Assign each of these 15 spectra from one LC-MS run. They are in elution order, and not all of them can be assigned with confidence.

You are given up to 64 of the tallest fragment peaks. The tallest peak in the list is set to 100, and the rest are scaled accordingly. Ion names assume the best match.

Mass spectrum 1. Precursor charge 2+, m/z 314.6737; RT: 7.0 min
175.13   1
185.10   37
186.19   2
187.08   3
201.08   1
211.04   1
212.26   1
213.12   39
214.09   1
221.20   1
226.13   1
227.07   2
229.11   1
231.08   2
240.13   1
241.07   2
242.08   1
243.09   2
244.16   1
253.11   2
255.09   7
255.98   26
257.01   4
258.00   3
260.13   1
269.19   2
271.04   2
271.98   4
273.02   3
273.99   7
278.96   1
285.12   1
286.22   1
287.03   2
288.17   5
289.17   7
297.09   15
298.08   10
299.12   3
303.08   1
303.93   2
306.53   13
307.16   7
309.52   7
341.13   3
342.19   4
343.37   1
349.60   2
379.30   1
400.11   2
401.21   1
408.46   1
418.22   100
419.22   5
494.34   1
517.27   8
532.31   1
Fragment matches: no ion series assigned
ID: unknown

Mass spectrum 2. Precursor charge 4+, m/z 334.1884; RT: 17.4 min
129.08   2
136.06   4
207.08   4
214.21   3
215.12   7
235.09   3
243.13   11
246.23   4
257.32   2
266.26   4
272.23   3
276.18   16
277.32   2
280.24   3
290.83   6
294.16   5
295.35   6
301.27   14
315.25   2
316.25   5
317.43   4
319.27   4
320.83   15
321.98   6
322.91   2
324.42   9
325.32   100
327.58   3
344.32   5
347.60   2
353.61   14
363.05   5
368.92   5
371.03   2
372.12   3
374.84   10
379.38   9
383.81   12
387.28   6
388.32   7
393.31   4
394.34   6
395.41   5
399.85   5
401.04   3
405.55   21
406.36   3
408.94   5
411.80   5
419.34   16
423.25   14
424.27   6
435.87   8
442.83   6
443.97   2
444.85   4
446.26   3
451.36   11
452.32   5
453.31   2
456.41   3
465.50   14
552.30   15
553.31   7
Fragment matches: 276.18 (y2) | 324.42 (y5^2) | 353.61 (b9^3) | 379.38 (y6-H2O^2) | 446.26 (b4) | 465.50 (b8^2)
ID: TKSEIKELETR 95%
Chemical formula: C56H100N16O21; Explained intensity: 13%; Stretches of unproven order: T1-E4, I5-K6, E7-L8, T10-R11

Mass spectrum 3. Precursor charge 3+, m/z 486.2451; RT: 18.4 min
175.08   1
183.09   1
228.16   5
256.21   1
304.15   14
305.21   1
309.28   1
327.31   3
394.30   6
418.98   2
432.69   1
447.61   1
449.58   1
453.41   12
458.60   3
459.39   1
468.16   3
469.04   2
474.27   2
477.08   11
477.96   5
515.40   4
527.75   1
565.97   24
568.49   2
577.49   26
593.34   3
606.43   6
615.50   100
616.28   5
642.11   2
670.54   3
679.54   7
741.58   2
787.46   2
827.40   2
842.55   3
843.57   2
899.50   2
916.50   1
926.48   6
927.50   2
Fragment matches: no ion series assigned
ID: no confident match

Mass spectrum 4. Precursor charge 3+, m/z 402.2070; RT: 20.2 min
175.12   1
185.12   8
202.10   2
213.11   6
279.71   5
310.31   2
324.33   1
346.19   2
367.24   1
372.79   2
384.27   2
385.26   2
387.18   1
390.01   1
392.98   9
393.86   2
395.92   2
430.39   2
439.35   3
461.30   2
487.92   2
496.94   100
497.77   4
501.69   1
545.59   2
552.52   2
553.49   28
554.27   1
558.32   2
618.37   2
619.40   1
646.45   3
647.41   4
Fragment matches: no ion series assigned
ID: not identified

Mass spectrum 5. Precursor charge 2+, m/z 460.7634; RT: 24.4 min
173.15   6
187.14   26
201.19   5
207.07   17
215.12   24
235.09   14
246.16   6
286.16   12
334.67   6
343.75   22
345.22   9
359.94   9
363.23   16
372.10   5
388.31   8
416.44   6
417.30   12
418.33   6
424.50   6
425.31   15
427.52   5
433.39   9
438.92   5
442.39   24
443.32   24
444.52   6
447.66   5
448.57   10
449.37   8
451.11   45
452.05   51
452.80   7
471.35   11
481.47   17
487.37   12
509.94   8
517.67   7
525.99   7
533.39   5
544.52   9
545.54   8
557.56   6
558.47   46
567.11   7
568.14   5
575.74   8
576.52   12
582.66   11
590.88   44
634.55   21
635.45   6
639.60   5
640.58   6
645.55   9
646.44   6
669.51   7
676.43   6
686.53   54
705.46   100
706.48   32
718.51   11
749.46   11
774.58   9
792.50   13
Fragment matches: 207.07 (a2) | 235.09 (b2) | 343.75 (y6^2) | 345.22 (b3-H2O) | 363.23 (b3) | 388.31 (y3) | 425.31 (y7^2) | 452.05 (p-H2O^2) | 533.39 (b5) | 558.47 (y5) | 669.51 (y6-NH3) | 686.53 (y6) | 774.58 (b7)
ID: AYQGLIQK 90%
Chemical formula: C42H69N11O12; Explained intensity: 29%; Stretches of unproven order: G4-L5, I6-Q7

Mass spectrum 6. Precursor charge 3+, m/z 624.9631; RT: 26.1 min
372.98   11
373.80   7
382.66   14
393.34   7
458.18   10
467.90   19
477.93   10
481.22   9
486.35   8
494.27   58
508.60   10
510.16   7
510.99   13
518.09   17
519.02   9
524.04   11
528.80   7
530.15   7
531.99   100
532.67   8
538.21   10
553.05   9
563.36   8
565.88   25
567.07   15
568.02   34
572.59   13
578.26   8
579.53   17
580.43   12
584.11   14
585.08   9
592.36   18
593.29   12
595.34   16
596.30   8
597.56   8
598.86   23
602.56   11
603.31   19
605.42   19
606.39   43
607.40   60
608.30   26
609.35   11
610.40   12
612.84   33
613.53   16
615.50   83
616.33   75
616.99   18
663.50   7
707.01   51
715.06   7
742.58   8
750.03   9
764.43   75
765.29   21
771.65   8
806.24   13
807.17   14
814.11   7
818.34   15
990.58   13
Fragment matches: no ion series assigned
ID: unassigned

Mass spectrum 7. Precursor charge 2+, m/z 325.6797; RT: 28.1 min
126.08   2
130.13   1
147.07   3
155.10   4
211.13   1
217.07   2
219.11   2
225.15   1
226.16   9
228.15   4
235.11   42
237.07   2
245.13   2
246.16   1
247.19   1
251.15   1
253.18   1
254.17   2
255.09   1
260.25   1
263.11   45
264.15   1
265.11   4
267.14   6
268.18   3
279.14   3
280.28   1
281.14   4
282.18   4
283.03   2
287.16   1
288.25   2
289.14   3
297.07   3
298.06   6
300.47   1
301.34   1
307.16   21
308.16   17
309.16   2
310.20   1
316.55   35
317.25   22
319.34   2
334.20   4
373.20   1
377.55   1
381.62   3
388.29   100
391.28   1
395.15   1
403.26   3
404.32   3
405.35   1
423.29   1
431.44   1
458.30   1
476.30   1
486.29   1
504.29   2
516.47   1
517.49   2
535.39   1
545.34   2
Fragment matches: no ion series assigned
ID: not identified

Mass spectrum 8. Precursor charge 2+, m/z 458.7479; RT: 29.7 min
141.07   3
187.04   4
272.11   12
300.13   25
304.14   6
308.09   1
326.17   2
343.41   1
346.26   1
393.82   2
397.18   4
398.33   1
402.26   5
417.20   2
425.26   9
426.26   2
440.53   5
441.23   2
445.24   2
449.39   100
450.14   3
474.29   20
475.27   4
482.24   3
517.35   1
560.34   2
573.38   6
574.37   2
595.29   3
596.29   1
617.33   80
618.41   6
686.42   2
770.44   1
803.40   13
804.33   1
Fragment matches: 272.11 (a2) | 300.13 (b2) | 402.26 (y7^2) | 445.24 (y4) | 449.39 (p-H2O^2) | 617.33 (y6) | 618.41 (y6 13C) | 803.40 (y7) | 804.33 (y7 13C)
ID: IWGDVAQK 95%
Chemical formula: C42H65N11O12; Explained intensity: 72%; Stretches of unproven order: G3-D4, V5-K8

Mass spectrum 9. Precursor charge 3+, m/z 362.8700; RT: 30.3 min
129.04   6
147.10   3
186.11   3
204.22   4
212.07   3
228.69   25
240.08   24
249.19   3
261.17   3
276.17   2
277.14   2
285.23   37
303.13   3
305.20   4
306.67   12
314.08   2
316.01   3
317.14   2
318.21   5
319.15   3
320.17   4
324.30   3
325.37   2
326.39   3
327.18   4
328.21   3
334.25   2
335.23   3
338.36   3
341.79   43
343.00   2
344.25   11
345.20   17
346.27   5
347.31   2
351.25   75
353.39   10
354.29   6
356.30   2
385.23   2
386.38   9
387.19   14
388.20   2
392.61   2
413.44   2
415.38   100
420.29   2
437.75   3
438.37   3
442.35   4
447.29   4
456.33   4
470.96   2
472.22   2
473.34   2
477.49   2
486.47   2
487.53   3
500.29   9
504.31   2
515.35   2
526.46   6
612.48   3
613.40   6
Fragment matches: 147.10 (y1) | 228.69 (y4^2) | 240.08 (b2-H2O) | 285.23 (y5^2) | 341.79 (y6^2) | 385.23 (y3) | 387.19 (b3-H2O) | 415.38 (y7^2) | 456.33 (y4) | 500.29 (b4-H2O)
ID: EQFLLATHK 95%
Chemical formula: C50H79N13O14; Explained intensity: 48%; Stretches of unproven order: E1-Q2, T7-H8

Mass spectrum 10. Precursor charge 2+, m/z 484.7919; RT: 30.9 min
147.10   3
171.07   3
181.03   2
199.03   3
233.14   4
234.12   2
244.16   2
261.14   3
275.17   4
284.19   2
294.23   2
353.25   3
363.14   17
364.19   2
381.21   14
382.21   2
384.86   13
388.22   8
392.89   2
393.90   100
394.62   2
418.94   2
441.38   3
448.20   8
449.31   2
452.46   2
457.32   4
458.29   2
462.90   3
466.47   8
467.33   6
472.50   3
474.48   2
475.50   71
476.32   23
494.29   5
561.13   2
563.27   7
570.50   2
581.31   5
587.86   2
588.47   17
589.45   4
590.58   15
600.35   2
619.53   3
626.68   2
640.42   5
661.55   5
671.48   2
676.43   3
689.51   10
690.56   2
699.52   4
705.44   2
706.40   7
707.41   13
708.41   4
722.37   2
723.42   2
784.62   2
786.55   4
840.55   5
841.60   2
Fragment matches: no ion series assigned
ID: unassigned

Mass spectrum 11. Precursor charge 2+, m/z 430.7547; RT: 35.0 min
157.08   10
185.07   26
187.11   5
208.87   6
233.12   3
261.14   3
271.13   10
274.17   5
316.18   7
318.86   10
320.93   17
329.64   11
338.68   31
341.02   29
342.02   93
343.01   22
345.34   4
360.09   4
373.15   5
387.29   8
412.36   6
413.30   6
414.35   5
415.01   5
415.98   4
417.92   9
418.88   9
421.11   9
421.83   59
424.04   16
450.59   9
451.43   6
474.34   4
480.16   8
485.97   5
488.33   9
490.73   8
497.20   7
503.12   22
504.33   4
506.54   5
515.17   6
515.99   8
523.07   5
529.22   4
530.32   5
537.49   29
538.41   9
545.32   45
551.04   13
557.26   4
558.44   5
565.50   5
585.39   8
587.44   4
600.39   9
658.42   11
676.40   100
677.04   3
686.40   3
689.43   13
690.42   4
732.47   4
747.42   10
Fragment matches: 157.08 (a2 or y1-H2O) | 185.07 (b2) | 274.17 (y2) | 316.18 (b3) | 338.68 (y6^2) | 373.15 (b4) | 387.29 (y3) | 421.83 (p-H2O^2) | 474.34 (b5) | 488.33 (y4) | 545.32 (y5) | 587.44 (b6) | 658.42 (y6-H2O or a7) | 676.40 (y6) | 686.40 (b7) | 747.42 (y7)
ID: LAMGTLVR 98%
Chemical formula: C37H69N11O10S; Explained intensity: 40%; Stretches of unproven order: none

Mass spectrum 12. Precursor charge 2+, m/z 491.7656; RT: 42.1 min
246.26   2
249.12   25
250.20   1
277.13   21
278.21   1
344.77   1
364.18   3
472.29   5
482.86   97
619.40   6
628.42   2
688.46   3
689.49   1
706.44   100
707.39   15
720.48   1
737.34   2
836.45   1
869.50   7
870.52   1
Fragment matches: 246.26 (y2) | 249.12 (a2) | 277.13 (b2) | 364.18 (b3) | 472.29 (y4) | 482.86 (p-H2O^2) | 619.40 (y5) | 688.46 (y6-H2O) | 689.49 (y6-H2O 13C) | 706.44 (y6) | 707.39 (y6 13C) | 737.34 (b6) | 836.45 (b7) | 869.50 (y7) | 870.52 (y7 13C)
ID: IYSFPEVK 95%
Chemical formula: C48H71N9O13; Explained intensity: 98%; Stretches of unproven order: P5-E6

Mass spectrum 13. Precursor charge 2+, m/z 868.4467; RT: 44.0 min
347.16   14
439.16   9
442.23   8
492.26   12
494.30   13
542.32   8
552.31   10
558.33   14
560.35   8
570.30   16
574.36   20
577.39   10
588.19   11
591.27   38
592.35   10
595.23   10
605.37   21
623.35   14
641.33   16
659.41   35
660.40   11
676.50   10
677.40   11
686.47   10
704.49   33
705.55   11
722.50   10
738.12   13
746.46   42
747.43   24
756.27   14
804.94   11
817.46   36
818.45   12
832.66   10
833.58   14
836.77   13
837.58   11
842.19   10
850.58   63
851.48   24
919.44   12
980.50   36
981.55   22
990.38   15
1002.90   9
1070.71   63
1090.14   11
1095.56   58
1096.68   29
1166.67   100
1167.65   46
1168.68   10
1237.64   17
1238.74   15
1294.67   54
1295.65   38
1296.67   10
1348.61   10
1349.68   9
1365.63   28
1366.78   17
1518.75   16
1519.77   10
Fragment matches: no ion series assigned
ID: no reliable match

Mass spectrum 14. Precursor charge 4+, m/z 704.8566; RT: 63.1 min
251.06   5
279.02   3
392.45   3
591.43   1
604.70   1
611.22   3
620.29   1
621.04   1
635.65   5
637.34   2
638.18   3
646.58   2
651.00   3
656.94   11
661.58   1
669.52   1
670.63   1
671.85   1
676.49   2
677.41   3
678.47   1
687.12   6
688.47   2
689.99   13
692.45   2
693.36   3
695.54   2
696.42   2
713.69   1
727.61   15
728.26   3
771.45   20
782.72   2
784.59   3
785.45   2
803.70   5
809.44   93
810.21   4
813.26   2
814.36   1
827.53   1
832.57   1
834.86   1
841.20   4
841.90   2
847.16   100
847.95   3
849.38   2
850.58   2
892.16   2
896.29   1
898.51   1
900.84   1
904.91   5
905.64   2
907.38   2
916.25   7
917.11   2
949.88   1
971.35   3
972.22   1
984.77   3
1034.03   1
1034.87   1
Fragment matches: 251.06 (a2) | 279.02 (b2) | 637.34 (b5) | 656.94 (y17^3) | 689.99 (y18^3) | 727.61 (y19^3) | 771.45 (y20^3) | 809.44 (y21^3) | 847.16 (y22^3) | 916.25 (y16^2) | 984.77 (y17^2)
ID: DYINMIVHPAVTDEGTLIENRYPR 90%
Chemical formula: C124H194N34O39S; Explained intensity: 70%; Stretches of unproven order: D1-Y2, P9-R24

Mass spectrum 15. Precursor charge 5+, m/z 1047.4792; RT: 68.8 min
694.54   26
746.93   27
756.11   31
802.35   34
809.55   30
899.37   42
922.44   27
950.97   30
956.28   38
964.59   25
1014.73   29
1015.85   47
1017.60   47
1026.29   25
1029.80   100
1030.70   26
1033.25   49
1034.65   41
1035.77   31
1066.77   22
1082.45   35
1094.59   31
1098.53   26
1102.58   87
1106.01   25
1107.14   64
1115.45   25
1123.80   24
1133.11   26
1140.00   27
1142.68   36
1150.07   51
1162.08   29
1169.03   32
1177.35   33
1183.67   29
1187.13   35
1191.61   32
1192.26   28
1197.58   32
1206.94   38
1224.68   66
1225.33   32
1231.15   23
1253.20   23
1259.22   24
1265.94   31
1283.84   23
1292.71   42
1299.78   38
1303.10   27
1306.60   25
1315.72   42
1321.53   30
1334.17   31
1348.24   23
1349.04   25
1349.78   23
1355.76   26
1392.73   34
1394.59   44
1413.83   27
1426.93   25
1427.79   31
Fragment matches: no ion series assigned
ID: no peptide assigned

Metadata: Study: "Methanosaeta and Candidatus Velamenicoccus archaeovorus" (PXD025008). Recorded for this sample: run type: fraction series; organism: Methanosaeta and Candidatus Velamenicoccus archaeovorus (enrichment culture); material: cells; medium: methanogenic medium with limonene as carbon source; extract: 10 000 S pellet (10kS cells); fraction: gel slice 10. Cleaved with trypsin. Mass spectrometer: LTQ Orbitrap Velos. Fragmentation method: CID. MS2 resolution: low (0.5 m/z tolerance).